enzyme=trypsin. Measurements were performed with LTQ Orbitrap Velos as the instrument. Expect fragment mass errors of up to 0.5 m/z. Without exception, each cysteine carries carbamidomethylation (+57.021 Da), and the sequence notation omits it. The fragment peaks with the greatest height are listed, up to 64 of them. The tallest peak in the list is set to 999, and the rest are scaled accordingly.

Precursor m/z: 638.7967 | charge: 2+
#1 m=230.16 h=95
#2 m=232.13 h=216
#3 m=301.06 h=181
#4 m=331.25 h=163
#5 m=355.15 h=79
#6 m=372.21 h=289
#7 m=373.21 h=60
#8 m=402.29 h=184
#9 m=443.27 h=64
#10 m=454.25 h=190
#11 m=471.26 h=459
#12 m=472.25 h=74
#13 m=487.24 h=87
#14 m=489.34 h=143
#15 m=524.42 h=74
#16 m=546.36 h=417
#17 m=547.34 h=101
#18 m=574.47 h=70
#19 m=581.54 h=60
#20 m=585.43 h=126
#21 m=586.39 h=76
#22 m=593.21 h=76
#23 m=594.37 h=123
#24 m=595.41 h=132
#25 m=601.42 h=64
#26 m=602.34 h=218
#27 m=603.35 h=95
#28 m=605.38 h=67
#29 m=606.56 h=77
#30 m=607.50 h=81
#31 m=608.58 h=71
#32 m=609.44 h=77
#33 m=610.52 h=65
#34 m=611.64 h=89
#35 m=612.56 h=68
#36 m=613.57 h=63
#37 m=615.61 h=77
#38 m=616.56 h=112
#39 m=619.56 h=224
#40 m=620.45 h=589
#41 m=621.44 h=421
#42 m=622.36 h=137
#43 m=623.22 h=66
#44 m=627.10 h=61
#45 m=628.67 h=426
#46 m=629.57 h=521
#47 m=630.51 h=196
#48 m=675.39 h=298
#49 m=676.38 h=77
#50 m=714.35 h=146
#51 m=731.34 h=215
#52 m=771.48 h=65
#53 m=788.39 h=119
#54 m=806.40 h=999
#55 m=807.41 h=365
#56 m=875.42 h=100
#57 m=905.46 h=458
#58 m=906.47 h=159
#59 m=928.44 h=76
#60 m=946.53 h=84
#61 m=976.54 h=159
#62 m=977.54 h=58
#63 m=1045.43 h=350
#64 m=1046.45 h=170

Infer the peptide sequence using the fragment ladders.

The 2+ precursor ion, m/z 638.7967, has neutral mass 1275.579 Da.

y ladder (C-terminus first), start = water + proton (19.018):
y2 232.13: +213.11 = a mass that would fit G + R, or N + V
y3 331.25: +99.12 = V
y4 402.29: +71.04 = A
y5 489.34: +87.05 = S
y6 546.36: +57.02 = G
y7 675.39: +129.03 = E
y8 806.40: +131.01 = M
y9 905.46: +99.06 = V
y10 976.54: +71.08 = A
From: last y ion; to: whole peptide (MH+); difference: 300.05 = a mass that would fit H + Y, or N + W

From a start of one proton (1.007), the b ions read from the N-terminal end:
b2 230.16: +229.15 = a mass that would fit D + N, or K/Q + T
b3 301.06: +70.90 = A
b4 372.21: +71.15 = A
b5 471.26: +99.05 = V
b6 602.34: +131.08 = M
b7 731.34: +129.00 = E
b8 788.39: +57.05 = G
b9 875.42: +87.03 = S
b10 946.53: +71.11 = A
b11 1045.43: +98.90 = V
Last b ion to whole peptide (MH+, less water): 213.15 = a mass that would fit G + R, or N + V

The steps fix [229.15]AAVMEGSAV[213.11], where a mass stands for residues that they leave open.

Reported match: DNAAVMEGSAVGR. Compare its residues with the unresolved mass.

229.15: DN, 229.070 by calculation
213.11: GR, 213.123 by calculation
Whole peptide: calculated 1275.588 Da, measured 1275.579.

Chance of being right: 99%
What each peak is: 230.16 [b2] | 232.13 [y2] | 301.06 [b3] | 331.25 [y3] | 355.15 [b4-NH3] | 372.21 [b4] | 373.21 [b4 isotope] | 402.29 [y4] | 443.27 [a5] | 454.25 [b5-NH3] | 471.26 [b5] | 489.34 [y5] | 524.42 [y11++] | 546.36 [y6] | 547.34 [y6 isotope] | 581.54 [y12++] | 602.34 [b6] | 603.35 [b6 isotope] | 629.57 [precursor-H2O++] | 675.39 [y7] | 676.38 [y7 isotope] | 714.35 [b7-NH3] | 731.34 [b7] | 771.48 [b8-NH3] | 788.39 [b8] | 806.40 [y8] | 807.41 [y8 isotope] | 875.42 [b9] | 905.46 [y9] | 906.47 [y9 isotope] | 928.44 [b10-H2O] | 946.53 [b10] | 976.54 [y10] | 977.54 [y10 isotope] | 1045.43 [b11] | 1046.45 [b11 isotope]